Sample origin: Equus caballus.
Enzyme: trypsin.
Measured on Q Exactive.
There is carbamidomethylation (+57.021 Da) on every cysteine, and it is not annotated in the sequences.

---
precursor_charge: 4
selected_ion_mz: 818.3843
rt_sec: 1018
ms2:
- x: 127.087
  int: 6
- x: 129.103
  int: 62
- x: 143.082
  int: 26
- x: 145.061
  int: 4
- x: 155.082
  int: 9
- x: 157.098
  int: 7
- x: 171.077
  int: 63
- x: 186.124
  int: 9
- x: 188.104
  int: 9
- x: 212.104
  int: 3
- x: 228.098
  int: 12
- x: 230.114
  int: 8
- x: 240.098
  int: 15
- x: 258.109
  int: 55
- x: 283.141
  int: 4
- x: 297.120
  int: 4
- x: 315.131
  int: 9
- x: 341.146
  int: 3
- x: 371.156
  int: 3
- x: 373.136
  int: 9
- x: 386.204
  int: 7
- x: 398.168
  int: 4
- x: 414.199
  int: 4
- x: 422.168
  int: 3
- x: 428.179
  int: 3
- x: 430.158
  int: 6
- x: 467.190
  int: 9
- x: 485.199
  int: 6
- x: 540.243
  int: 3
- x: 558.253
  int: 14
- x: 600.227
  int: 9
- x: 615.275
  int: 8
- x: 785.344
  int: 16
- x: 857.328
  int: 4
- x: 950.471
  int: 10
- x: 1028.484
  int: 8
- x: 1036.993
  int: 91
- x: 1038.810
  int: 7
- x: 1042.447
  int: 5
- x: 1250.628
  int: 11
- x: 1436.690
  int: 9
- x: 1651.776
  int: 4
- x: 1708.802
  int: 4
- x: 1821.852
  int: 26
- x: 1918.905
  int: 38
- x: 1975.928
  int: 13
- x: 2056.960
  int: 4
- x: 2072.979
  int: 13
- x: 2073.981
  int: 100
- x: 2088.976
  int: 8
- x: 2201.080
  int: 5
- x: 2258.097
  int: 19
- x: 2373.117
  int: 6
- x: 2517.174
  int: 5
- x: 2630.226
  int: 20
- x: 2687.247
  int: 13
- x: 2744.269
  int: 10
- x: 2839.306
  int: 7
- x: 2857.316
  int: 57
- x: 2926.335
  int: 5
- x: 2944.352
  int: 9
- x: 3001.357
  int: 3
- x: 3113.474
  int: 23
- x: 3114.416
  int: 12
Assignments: {"y10": 950.471, "y13": 1250.628, "y15": 1436.690, "y17": 1651.776, "y18": 1708.802, "y19": 1821.852, "y20": 1918.905, "y21": 1975.928, "y22": 2072.979, "y22++": 1036.993, "y23": 2201.080, "y24": 2258.097, "y25": 2373.117, "y27": 2517.174, "y28": 2630.226, "y29": 2687.247, "y30": 2744.269, "y31": 2857.316, "y32": 2944.352, "y33": 3001.357, "y34": 3114.416, "y34+++": 1038.810, "b2": 157.098, "b5": 414.199, "y22-NH3++": 1028.484, "y31-H2O": 2839.306, "y32-H2O": 2926.335, "a2": 129.103, "a5": 386.204, "int PG-CO": 127.087, "int P(ox)G-CO": 143.082, "int GS": 145.061, "int PG": 155.082, "int P(ox)G": 171.077, "int GK": 186.124, "int P(ox)GG": 228.098, "int P(ox)GS-H2O": 240.098, "int P(ox)GS": 258.109, "int QGE-H2O": 297.120, "int QGE": 315.131, "int P(ox)GGP(ox)": 341.146, "int P(ox)GSP(ox)": 371.156, "int P(ox)GSD": 373.136, "int P(ox)GGP(ox)G": 398.168, "int P(ox)GSP(ox)G": 428.179, "int P(ox)GSDG": 430.158, "int P(ox)GSP(ox)GG": 485.199, "int PP(ox)GSQG": 540.243, "int P(ox)GSDGK": 558.253}
Likeliest peptide: GVP(ox)GSP(ox)GGP(ox)GSDGKPGPP(ox)GSQGESGRP(ox)GPPGP(ox)SGPR
How sure: very weak, 20%
Other possibilities: GVP(ox)GSP(ox)GGP(ox)GSDGKPGPP(ox)GSQGESGRPGPP(ox)GP(ox)SGPR - very weak, 20%; GVP(ox)GSP(ox)GGP(ox)GSDGKPGPP(ox)GSQGESGRP(ox)GPPGPSGP(ox)R - very weak, 15%; GVP(ox)GSP(ox)GGP(ox)GSDGKPGPP(ox)GSQGESGRPGPP(ox)GPSGP(ox)R - very weak, 15%
Precursor neutral mass: 3269.508 Da